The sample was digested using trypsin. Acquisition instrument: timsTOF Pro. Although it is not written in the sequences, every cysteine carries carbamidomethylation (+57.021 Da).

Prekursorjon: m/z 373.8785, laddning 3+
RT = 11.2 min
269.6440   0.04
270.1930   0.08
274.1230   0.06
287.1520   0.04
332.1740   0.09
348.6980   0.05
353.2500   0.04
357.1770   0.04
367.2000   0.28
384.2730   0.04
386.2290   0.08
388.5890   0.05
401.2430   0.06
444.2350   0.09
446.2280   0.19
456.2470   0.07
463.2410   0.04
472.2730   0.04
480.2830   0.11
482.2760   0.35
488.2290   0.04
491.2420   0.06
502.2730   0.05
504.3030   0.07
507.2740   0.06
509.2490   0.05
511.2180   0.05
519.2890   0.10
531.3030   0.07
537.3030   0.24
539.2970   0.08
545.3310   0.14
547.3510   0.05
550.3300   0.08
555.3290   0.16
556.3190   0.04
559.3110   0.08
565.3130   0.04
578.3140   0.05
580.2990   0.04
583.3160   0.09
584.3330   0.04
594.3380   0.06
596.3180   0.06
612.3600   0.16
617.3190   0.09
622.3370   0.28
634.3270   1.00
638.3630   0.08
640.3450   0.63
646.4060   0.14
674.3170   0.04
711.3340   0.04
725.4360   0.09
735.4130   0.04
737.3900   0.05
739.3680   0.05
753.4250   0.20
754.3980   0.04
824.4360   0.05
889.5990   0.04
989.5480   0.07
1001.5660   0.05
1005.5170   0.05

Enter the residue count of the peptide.
The peptide has 10 residues.

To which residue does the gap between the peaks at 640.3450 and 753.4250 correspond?
The gap amounts to 113.0800; the matching residue is leucine or isoleucine (L/I) at residue mass 113.0841.

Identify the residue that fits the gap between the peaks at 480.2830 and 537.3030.
A difference of 57.0200 is observed; it matches glycine (G), residue mass 57.0215.

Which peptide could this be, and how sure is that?
LRPDTGLYGK - 99%

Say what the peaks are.
b2 = 270.1930 | y3 = 367.2000 | y4 = 480.2830 | b4 = 482.2760 | y5 = 537.3030 | a5 = 555.3290 | b5-H2O = 565.3130 | b5 = 583.3160 | b6-H2O = 622.3370 | y6 = 638.3630 | b6 = 640.3450 | a7 = 725.4360 | b7-H2O = 735.4130 | b7 = 753.4250

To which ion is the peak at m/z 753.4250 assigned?
m/z: 753.4250 | Ion: b7 | Description: the first 7 residues (LRPDTGL), charge 1+

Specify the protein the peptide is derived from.
Elongation factor 1-gamma (L915_06152, W2H4A9), residues 74 to 83; number of other genes with the same peptide: 3.

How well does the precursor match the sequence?
By calculation the m/z is 373.8767, which means an error of +4.7 ppm.